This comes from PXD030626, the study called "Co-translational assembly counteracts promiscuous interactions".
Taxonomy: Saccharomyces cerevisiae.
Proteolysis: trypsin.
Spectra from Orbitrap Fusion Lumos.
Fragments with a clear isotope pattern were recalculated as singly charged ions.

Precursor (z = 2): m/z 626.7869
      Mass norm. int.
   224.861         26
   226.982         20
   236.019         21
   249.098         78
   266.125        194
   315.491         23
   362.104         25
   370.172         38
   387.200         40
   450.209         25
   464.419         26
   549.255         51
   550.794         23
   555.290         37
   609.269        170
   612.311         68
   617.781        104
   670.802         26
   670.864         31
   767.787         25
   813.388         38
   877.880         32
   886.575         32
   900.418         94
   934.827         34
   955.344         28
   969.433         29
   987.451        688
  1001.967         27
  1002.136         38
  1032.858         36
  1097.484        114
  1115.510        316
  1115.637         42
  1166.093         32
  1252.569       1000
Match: HQSSSNGPAPDR [99%]
PTMs: none | Calculated mass: 1251.5592 Da | Explained intensity: 76% | Neutral mass: 1251.559 Da
Interpreted peaks:
| m/z | ion |
|---|---|
| 387.200 | y3 |
| 555.290 | y5 |
| 612.311 | y6 |
| 813.388 | y8 |
| 900.418 | y9 |
| 987.451 | y10 |
| 1115.510 | y11 |
| 266.125 | b2 |
| 370.172 | y3-NH3 |
| 969.433 | y10-H2O |
| 549.255 | y11-H2O^2 |
| 249.098 | b2-NH3 |
| 617.781 | prec-H2O^2 |
| 1252.569 | prec |